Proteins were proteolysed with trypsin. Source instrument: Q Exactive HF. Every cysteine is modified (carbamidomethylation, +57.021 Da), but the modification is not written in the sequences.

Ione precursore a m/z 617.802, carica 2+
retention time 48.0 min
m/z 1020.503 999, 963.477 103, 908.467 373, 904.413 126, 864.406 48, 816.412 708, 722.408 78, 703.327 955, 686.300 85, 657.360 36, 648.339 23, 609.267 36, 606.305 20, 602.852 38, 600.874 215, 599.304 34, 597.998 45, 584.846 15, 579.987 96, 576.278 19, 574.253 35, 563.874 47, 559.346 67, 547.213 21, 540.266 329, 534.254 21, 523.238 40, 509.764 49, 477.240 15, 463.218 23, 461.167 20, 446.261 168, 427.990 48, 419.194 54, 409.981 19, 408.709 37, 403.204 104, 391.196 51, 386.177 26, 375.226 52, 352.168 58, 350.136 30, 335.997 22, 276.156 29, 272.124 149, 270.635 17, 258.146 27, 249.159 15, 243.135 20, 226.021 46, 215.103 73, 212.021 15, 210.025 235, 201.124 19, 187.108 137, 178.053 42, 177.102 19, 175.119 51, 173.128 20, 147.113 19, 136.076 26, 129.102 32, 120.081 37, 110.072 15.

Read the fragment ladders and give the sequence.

The neutral mass of the precursor (m/z 617.802, 2+) is 1233.589 Da.

y ladder, starting at 19.018 for water plus a proton, read from the C-terminus:
y1 175.119: +156.101 = R
y3 403.204: +228.085 = maybe M + P, or N + N; order not shown
y4 540.266: +137.062 = H
y5 703.327: +163.061 = Y
y6 816.412: +113.085 = L/I
y7 963.477: +147.065 = F
y8 1020.503: +57.026 = G
Step from the final y ion to the whole peptide (MH+): 214.09 = maybe D + V; order not shown

Beginning at a proton (1.007), read the b ions from the N-terminus:
b2 215.103: +214.096 = maybe D + V; order not shown
b3 272.124: +57.021 = G
b4 419.194: +147.070 = F

Partial sequence: [gap 214.096]GFLYH[gap 228.085]R. Read L as L or I.

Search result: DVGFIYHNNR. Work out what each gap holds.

214.096: DV, 214.095 by calculation
228.085: NN, 228.086 by calculation
The whole peptide comes to 1233.589 Da, against 1233.589 measured.

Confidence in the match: high
Assigned peaks: H immonium (110.072); F immonium (120.081); Y immonium (136.076); y1 (175.119); a2 (187.108); b2 (215.103); b3 (272.124); y5²⁺ (352.168); y3-NH3 (386.177); a4 (391.196); y3 (403.204); y6²⁺ (408.709); b4 (419.194); y4-NH3 (523.238); y4 (540.266); y5-NH3 (686.300); y5 (703.327); y6 (816.412); y7 (963.477); y8 (1020.503)